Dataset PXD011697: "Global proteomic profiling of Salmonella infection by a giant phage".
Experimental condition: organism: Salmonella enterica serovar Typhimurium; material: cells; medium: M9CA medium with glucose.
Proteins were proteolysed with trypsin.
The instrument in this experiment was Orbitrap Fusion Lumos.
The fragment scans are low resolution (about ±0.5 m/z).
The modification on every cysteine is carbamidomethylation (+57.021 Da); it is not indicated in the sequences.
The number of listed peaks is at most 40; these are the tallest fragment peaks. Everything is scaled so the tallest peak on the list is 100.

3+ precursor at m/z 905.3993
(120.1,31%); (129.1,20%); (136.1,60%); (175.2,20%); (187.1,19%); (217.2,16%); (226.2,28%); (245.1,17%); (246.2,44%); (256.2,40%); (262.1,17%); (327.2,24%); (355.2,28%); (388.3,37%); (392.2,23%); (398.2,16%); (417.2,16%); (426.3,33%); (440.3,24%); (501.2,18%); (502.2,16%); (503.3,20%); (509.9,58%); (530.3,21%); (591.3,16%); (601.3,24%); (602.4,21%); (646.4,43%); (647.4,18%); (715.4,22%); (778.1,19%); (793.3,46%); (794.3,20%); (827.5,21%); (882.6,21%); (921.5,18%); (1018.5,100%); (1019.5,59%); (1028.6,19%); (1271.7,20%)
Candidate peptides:
1) DEDGLAIDFEIEGEYPQFGNNDAR (probable)
Formula: C117H168N30O45
Calculated mass: 2713.1780 Da
Precursor error: -0.7 ppm
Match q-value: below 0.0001
Observed mass: 2713.176 Da
Order taken from the database: D1-E2, D3-G4, I7-E14, G19-D22
Annotation:
1018.5: y9
136.1: imm Y
1019.5: y9 13C
509.9: y9²⁺
793.3: y7
246.2: y2
646.4: y6
120.1: imm F
601.3: b6
530.3: b5
794.3: y7 13C
175.2: y1
921.5: y8
647.4: y6 13C
245.1: b2
591.3: y10²⁺
217.2: a2
417.2: b4